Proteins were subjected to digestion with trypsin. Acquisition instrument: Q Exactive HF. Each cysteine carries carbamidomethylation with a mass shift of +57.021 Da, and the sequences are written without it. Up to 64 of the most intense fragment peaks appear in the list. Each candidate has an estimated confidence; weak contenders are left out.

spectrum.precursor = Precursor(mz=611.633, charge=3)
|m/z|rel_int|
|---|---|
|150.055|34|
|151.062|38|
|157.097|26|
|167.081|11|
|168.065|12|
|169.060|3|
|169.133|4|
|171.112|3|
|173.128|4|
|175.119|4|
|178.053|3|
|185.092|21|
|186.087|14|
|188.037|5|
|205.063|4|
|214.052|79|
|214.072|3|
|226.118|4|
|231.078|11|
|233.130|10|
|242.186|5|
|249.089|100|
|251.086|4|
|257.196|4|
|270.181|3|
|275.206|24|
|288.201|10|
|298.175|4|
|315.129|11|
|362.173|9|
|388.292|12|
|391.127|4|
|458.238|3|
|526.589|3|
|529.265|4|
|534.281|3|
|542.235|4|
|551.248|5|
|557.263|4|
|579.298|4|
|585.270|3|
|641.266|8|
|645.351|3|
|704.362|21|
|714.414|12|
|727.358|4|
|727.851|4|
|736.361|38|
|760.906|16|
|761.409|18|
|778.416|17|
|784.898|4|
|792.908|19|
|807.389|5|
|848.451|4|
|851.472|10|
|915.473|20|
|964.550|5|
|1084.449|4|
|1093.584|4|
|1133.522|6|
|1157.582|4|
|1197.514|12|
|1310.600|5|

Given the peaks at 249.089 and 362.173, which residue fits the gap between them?
Taking the difference yields 113.084, in agreement with leucine or isoleucine (L/I), residue mass 113.084.

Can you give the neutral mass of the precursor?
The neutral mass is 1831.877 Da, from (m/z − 1.00728) × 3.

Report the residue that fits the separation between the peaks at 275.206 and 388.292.
Peak-to-peak difference 113.086; matches leucine or isoleucine (L/I), residue mass 113.084.

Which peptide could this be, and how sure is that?
TM[+15.9949]IGQEELHNM[+15.9949]EIKK, 99%

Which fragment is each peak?
249.089: b2; 736.361: y12²⁺; 275.206: y2; 704.362: y12-CH4SO²⁺; 185.092: b2-CH4SO; 915.473: y7; 792.908: y13²⁺; 761.409: y13-CH4SO²⁺ M+1; 778.416: y6; 760.906: y13-CH4SO²⁺; 388.292: y3; 714.414: y6-CH4SO; 231.078: b2-H2O; 315.129: internal GQE; 851.472: y7-CH4SO; 362.173: b3; 964.550: y8-CH4SO; 727.358: y12-H2O²⁺; 257.196: y2-H2O; 298.175: b3-CH4SO; 1157.582: y9; 579.298: y9²⁺; 391.127: internal NM[+15.9949]E; 727.851: y12-NH3²⁺; 585.270: b10²⁺; 458.238: y7²⁺